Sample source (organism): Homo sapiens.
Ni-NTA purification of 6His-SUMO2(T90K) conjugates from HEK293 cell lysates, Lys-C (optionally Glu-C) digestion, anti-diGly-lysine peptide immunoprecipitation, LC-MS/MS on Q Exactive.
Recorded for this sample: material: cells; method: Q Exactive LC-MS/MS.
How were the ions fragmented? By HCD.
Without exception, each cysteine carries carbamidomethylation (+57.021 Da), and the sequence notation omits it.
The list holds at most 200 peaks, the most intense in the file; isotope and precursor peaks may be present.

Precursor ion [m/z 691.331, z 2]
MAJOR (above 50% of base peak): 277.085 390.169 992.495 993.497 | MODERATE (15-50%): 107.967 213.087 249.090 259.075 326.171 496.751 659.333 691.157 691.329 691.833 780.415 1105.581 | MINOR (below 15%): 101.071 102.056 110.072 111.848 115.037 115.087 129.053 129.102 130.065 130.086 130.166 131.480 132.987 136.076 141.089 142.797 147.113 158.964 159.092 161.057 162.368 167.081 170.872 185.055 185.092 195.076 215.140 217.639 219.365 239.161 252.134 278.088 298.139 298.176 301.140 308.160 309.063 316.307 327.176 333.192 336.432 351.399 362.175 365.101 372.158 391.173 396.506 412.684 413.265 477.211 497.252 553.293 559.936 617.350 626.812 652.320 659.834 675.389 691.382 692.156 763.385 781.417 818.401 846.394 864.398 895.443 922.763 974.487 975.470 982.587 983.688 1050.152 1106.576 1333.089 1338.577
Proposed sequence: M[Oxidation]ELPDYRQWK
Estimated probability: 0.99
Competing matches: none in contention
Mods: oxidation on M1; Elemental formula: C62H92N16O18S; Calculated mass: 1380.6496 Da; Intensity explained: 75%; Species: Homo sapiens; Stretches of unproven order: M1-E2, R7-Q8
Fragment matches:
m/z 992.495: y7
m/z 277.085: b2
m/z 390.169: b3
m/z 993.497: y7 iso1
m/z 780.415: y5
m/z 691.833: parent++ iso1
m/z 691.329: parent++
m/z 326.171: b3-CH4SO
m/z 659.333: parent-CH4SO++
m/z 249.090: a2
m/z 259.075: b2-H2O
m/z 496.751: y7++
m/z 213.087: b2-CH4SO
m/z 1105.581: y8
m/z 659.834: parent-CH4SO++ iso1
m/z 781.417: y5 iso1
m/z 147.113: y1
m/z 391.173: b3 iso1
m/z 130.086: y1-NH3
m/z 975.470: y7-NH3
m/z 129.102: y1-H2O
m/z 159.092: imm. W
m/z 553.293: y8++
m/z 1106.576: y8 iso1
m/z 372.158: b3-H2O
m/z 497.252: y7++ iso1
m/z 136.076: imm. Y
m/z 974.487: y7-H2O
m/z 101.071: imm. Q
m/z 763.385: y5-NH3
m/z 362.175: a3
m/z 327.176: b3-CH4SO iso1
m/z 846.394: internal PDYRQW
m/z 617.350: y4
m/z 333.192: y2
m/z 895.443: y6
m/z 278.088: b2 iso1
m/z 102.056: imm. E